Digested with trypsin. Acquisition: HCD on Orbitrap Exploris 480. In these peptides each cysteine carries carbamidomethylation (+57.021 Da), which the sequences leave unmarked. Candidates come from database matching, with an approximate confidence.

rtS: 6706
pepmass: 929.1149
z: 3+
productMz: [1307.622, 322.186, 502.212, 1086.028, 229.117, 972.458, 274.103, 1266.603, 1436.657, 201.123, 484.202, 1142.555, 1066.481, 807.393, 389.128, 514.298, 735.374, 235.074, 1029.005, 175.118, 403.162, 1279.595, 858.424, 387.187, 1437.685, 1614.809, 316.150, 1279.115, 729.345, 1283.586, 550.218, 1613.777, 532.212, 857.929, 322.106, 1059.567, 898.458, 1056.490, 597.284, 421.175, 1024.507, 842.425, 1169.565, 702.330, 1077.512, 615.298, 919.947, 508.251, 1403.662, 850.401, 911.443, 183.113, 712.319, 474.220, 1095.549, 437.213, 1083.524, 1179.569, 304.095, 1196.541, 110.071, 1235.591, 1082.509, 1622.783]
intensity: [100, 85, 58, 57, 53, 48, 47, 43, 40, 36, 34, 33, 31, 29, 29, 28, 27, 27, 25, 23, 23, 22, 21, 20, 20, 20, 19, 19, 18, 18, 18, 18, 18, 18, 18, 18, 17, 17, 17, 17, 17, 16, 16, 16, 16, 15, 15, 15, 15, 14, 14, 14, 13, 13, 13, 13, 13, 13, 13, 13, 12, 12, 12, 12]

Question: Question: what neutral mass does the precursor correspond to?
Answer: First m/z − 1.00728, then × 3: 2784.323 Da.

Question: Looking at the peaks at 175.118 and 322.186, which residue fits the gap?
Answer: For a gap of 147.068, the match is phenylalanine (F), with residue mass 147.068.

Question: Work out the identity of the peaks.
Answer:
175.12,y1
322.19,y2
437.21,y3
508.25,y4
735.37,y6
850.40,y7
1066.48,y9
1179.57,y10
1266.60,y11
1403.66,y12
702.33,y12(2+)
1613.78,y14
807.39,y14(2+)
857.93,y15(2+)
972.46,y17(2+)
1029.01,y18(2+)
1086.03,y19(2+)
1142.56,y20(2+)
1235.59,y22(2+)
1279.12,y23(2+)
229.12,b2
316.15,b3
502.21,b5
615.30,b6
729.35,b7
842.43,b8
1077.51,y19-17(2+)
484.20,b5-18
597.28,b6-18
712.32,b7-17
201.12,a2
474.22,a5
274.10,internal SGE
387.19,internal SGEI
389.13,internal DSGE
110.07,H immonium
858.42,y15(2+) iso1

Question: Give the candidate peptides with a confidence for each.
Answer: LDSGEININDTPLHSLSEDQVADFR (confidence 0.99)

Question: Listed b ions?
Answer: b2, b3, b5, b6, b7 and b8.